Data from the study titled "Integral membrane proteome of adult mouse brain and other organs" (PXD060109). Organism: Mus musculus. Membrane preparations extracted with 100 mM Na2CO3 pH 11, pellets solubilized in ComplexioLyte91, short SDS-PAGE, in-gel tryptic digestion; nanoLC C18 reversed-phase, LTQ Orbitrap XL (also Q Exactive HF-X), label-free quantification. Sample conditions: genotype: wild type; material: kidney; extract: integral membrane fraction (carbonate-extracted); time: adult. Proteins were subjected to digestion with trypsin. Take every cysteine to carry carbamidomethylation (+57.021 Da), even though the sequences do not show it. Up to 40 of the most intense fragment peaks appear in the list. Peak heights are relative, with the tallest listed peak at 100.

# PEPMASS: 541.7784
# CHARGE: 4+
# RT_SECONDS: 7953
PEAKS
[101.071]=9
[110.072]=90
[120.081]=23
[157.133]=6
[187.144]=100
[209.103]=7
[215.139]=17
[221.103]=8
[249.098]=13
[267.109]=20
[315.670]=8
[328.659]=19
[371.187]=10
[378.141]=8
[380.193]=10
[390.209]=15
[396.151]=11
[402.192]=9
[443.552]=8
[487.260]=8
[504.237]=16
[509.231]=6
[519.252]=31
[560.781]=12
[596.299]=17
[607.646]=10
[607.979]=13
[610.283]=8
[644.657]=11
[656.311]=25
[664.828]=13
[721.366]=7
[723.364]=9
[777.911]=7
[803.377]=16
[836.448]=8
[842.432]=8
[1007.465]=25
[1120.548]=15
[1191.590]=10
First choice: TIEHEILHALGFFHEQSR (almost certain, 99%)
Mods: none
Elemental formula: C98H146N28O28
Calculated mass: 2163.0861 Da
Precursor error: -0.8 ppm
Intensity explained: 93%
Protein's organism: Mus musculus
Precursor neutral mass: 2163.084 Da
Peptide ends: one end was not made by the enzyme
Ions assigned: 101.071 immonium Q; 110.072 immonium H; 120.081 immonium F; 187.144 a2; 209.103 internal-HA; 215.139 b2; 249.098 internal-EH-18; 267.109 internal-EH; 328.659 y5(2+); 378.141 internal-EHE-18; 380.193 internal-IEH; 390.209 y3; 396.151 internal-EHE; 402.192 y6(2+); 443.552 y11(3+); 487.260 b8(2+); 504.237 y8(2+); 519.252 y4; 560.781 y9(2+); 596.299 y10(2+); 607.646 y15(3+); 607.979 y15(3+)+i; 610.283 b5; 656.311 y5; 664.828 y11(2+); 721.366 y12(2+); 723.364 b6; 777.911 y13(2+); 803.377 y6; 836.448 b7; 842.432 y14(2+); 1007.465 y8; 1120.548 y9; 1191.590 y10